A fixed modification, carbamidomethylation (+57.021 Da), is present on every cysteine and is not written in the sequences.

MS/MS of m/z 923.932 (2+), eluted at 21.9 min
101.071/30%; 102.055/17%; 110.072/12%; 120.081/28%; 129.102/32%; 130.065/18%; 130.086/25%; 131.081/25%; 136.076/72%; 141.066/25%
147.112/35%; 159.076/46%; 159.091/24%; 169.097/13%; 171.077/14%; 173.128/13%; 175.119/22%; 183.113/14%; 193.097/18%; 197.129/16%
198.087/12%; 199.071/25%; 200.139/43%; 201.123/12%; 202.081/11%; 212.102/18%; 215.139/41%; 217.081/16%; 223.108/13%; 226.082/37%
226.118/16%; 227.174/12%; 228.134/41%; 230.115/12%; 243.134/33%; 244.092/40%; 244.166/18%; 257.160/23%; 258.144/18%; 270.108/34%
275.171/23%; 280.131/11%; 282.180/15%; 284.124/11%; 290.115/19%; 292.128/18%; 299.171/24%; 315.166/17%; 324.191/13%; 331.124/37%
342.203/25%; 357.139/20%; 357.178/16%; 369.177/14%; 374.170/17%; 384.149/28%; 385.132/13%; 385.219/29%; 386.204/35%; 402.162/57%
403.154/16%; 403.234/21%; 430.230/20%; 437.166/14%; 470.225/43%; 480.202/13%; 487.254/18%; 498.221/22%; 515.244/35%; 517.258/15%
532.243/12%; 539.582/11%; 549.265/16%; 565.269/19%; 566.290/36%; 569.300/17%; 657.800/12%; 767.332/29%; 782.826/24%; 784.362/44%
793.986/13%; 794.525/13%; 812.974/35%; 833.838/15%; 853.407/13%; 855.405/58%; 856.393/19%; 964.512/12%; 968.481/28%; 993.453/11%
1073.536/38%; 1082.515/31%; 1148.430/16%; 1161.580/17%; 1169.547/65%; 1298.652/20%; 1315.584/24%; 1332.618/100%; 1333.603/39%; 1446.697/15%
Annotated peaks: 147.112 = y1 +K; 275.171 = y2 +Q; 403.234 = y3 +Q; 566.290 = y4 +Y; 784.362 = y5 +W(diox); 855.405 = y6 +A; 968.481 = y7 +L; 1082.515 = y8 +N; 1169.547 = y9 +S; 1332.618 = y10 +Y; 159.076 = b2 +AS; 402.162 = b4 +EN; 515.244 = b5 +I; 129.102 = y1-H2O; 130.086 = y1-NH3; 257.160 = y2-H2O; 258.144 = y2-NH3; 385.219 = y3-H2O; 386.204 = y3-NH3; 549.265 = y4-NH3; 767.332 = y5-NH3; 1315.584 = y10-NH3; 141.066 = b2-H2O; 270.108 = b3-H2O; 384.149 = b4-H2O; 385.132 = b4-NH3; 498.221 = b5-NH3; 131.081 = a2; 199.071 = int SE-H2O; 200.139 = int NI-CO; 202.081 = int SN; 217.081 = int SE; 226.082 = int EN-H2O; 228.134 = int NI; 244.092 = int EN; 290.115 = int AW(diox); 292.128 = int YQ; 299.171 = int NLA; 315.166 = int SNL; 331.124 = int SEN; 357.178 = int ENI; 101.071 = immonium Q; 102.055 = immonium E; 136.076 = immonium Y; 159.091 = immonium W
Peptide: ASENIYSNLAW(diox)YQQK
ID confidence: 90%
Mods: dioxidation on W11
Formula: C82H119N21O28
Calculated monoisotopic mass: 1845.8533 Da
Bonds covered: 12 of 14
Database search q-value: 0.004
Measured neutral mass: 1845.849 Da
Order taken from the database: A1-S2, E3-N4

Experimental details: The peptides result from digestion with trypsin. Instrument: Q Exactive HF, HCD.